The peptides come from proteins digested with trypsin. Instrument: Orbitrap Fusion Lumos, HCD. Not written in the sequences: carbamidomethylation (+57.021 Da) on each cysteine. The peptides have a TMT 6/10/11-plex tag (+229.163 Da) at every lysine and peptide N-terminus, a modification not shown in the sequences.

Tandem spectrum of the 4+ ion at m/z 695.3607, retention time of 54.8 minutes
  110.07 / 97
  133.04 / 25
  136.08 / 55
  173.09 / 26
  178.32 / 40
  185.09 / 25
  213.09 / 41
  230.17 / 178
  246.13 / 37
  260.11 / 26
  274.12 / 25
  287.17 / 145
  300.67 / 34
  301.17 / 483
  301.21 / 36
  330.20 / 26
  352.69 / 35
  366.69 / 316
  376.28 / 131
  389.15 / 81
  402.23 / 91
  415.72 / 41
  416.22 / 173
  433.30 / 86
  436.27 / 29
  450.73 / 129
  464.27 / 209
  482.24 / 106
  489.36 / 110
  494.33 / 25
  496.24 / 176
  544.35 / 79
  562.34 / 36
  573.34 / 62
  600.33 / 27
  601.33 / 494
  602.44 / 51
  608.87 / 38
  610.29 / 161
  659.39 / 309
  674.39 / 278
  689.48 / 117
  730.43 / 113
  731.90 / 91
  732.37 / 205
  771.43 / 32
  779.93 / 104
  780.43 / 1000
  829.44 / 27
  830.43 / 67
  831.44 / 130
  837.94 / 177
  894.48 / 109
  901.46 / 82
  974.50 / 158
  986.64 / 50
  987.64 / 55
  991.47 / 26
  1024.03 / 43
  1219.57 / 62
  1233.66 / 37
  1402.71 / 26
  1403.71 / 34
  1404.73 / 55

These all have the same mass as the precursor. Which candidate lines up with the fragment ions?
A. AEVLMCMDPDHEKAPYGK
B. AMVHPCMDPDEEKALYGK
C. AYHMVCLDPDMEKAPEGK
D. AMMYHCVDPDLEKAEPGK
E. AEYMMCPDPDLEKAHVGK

C (AYHMVCLDPDMEKAPEGK).

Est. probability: 99%
Fragment annotation: 110.07 -> imm. H, 133.04 -> imm. C(cam), 136.08 -> imm. Y, 185.09 -> int. DP-CO, 213.09 -> int. DP, 230.17 -> cleaved tag, 246.13 -> int. CL-CO, 260.11 -> int. VC, 274.12 -> int. CL, 301.17 -> b_3 2+, 301.21 -> b_1, 330.20 -> y_4 2+, 366.69 -> b_4 2+, 376.28 -> y_1, 389.15 -> int. CLD, 416.22 -> b_5 2+, 433.30 -> y_2, 436.27 -> a_2, 464.27 -> b_2, 496.24 -> b_6 2+, 544.35 -> y_6 2+, 562.34 -> y_3, 573.34 -> a_3, 601.33 -> b_3, 608.87 -> y_7 2+, 610.29 -> b_8 2+, 659.39 -> y_4, 674.39 -> y_8 2+, 730.43 -> y_5, 731.90 -> y_9 2+, 732.37 -> b_4, 771.43 -> y_10-H2O 2+, 780.43 -> y_10 2+, 830.43 -> int. PDMEK, 831.44 -> b_5, 837.94 -> y_11 2+, 894.48 -> y_12 2+, 901.46 -> int. PDMEKA, 974.50 -> y_13 2+, 991.47 -> b_6, 1024.03 -> y_14 2+, 1219.57 -> b_8